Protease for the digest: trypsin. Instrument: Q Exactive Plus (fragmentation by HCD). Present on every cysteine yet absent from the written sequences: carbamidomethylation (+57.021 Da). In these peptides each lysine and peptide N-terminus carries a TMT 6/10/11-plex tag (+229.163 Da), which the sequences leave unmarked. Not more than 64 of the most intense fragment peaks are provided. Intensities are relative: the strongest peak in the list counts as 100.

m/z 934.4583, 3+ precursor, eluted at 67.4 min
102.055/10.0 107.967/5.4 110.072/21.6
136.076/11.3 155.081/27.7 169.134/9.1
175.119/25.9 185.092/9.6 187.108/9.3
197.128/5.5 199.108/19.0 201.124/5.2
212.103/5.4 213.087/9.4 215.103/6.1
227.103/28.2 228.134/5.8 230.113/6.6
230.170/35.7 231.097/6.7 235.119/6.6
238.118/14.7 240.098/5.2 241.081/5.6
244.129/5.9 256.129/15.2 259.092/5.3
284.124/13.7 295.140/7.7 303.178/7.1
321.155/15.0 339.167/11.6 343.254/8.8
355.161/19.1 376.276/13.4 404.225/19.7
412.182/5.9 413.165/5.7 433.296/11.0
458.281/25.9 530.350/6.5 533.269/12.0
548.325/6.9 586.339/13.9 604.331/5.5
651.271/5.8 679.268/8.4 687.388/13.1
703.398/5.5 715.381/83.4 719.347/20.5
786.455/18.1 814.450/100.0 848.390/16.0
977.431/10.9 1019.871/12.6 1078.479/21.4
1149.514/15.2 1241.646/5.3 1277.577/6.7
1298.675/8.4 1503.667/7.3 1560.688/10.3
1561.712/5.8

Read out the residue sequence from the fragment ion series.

The precursor's neutral mass is 2800.353 Da, given m/z 934.4583 and charge 3+.

Beginning at water plus a proton (19.018), read the y ions from the C-terminus:
y1 175.119: +156.101 = R
y2 303.178: +128.059 = Q
y3 404.225: +101.047 = T
y4 533.269: +129.044 = E
y5 719.347: +186.078 = W
y6 848.390: +129.043 = E
y7 977.431: +129.041 = E
y8 1078.479: +101.048 = T
y9 1149.514: +71.035 = A
y10 1277.577: +128.063 = Q
y12 1503.667: +226.090 = possibly E + P (order not shown)
y13 1560.688: +57.021 = G
Step from the final y ion to the whole peptide (MH+): 1240.67 = residues left unassigned

Reading the b ions from the N-terminus, with a proton (1.007) as the start:
b1 343.254: +342.247 = L/I with the terminal +229.16
b2 458.281: +115.027 = D
b3 586.339: +128.058 = Q
b4 715.381: +129.042 = E
b5 814.450: +99.069 = V
b? 1241.646: +427.196 = residues left unassigned
b? 1298.675: +57.029 = G

From these steps alone: LDQEV[gap 427.196]G[gap 226.090]QATEEWETQR. Any L could be I.

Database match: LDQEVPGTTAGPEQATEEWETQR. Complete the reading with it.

The gap of 427.196 is PGTTA, calculated 427.207.
The gap of 226.090 is PE, calculated 226.095.
Whole peptide: calculated 2800.335 Da, measured 2800.353.

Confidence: 90%
Marked peaks:
175.119: y1
303.178: y2
404.225: y3
533.269: y4
719.347: y5
848.390: y6
977.431: y7
1078.479: y8
1149.514: y9
1277.577: y10
1503.667: y12
1560.688: y13
343.254: b1
458.281: b2
586.339: b3
715.381: b4
814.450: b5
1241.646: b10
1298.675: b11
687.388: a4
786.455: a5
155.081: PG internal
169.134: VP-CO internal
197.128: VP internal
199.108: PE-CO internal
212.103: TQ-H2O internal
213.087: TE-H2O internal
227.103: PE internal
230.113: TQ internal
231.097: TE internal
238.118: PGT-H2O internal
241.081: EE-H2O internal
256.129: PGT internal
259.092: EE internal
284.124: GPE internal
355.161: PEQ internal
412.182: GPEQ internal
102.055: immonium E
230.170: intact tag